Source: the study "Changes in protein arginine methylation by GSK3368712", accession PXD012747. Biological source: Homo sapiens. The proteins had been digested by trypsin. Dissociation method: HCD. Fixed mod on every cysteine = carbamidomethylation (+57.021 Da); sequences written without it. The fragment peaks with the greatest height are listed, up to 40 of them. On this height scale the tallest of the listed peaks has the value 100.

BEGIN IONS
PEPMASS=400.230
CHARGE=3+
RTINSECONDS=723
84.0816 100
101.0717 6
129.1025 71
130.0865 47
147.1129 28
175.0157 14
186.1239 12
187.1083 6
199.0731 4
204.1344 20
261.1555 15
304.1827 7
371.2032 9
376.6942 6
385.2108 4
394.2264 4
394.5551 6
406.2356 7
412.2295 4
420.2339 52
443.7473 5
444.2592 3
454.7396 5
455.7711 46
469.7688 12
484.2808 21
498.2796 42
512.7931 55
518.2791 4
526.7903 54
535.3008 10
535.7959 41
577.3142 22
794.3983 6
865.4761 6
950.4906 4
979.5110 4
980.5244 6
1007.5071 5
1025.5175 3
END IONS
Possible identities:
  GAR[+28.0313]GGR[+28.0313]GGNVGGK, uncertain, 40%
Precursor neutral mass: 1197.668 Da
Matched peaks:
- y(1) +K, 147.1129
- y(2) +G, 204.1344
- y(3) +G, 261.1555
- y(10)^2, 443.7473
- b(9)^2, 420.2339
- b(10)^2 +V, 469.7688
- b(11)^2 +G, 498.2796
- b(12)^2 +G, 526.7903
- y(1)-H2O, 129.1025
- y(1)-NH3, 130.0865
- y(2)-H2O, 186.1239
- y(2)-NH3, 187.1083
- b(12)-NH3^2, 518.2791
- a(2), 101.0717
- precursor-H2O^3, 394.2264
- precursor-NH3^3, 394.5551
- immonium K-NH3, 84.0816